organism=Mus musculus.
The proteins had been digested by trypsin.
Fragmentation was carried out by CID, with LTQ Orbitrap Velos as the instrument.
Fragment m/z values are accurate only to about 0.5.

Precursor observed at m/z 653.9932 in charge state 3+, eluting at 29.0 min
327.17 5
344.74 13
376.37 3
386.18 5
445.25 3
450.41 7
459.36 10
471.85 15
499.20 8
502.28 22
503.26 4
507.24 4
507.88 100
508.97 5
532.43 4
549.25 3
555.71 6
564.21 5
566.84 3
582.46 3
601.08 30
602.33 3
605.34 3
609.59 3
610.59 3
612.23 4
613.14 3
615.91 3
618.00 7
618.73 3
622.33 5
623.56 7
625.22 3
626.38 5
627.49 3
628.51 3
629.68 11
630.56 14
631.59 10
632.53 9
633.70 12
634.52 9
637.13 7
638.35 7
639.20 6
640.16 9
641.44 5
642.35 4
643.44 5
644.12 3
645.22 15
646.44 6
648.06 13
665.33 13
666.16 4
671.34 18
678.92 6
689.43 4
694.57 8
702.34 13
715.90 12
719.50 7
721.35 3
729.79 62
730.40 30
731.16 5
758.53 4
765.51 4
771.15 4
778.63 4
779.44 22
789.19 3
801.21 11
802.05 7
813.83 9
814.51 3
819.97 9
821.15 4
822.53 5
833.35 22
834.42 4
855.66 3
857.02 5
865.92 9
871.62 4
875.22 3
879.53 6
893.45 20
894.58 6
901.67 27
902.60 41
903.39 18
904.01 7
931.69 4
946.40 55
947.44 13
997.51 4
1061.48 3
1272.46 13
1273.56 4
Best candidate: [+229.1629]-SQSRPNDIMAEVC[+125.0477]R (very strong, 99%)
Modified residues: a TMT 6/10/11-plex tag on the N-terminus and N-ethylmaleimide on C13
Theoretical neutral mass: 1958.9505 Da
Error: +3.7 ppm
Cleavages seen: 11 of 13
Protein's organism: Mus musculus
Order not fixed by the main ion series: S1-Q2, P5-N6
Labelled peaks:
ion	m/z
b7^2+	507.88
b11^2+	729.79
y7	946.40
b12^2+	779.44
y6	833.35
y3	502.28
b13^2+	893.45
b4-NH3	671.34
y5	702.34
y10	1272.46
b4^2+	344.74
precursor-H2O^3+	648.06
b10^2+	665.33
y7 M+1	947.44
b9^2+	629.68
y13-NH3^2+ or y13-H2O^2+	813.83
y2-NH3	386.18
b3	532.43
y6 M+1	834.42
y10 M+1	1273.56
y3 M+1	503.26
y8	1061.48
b2	445.25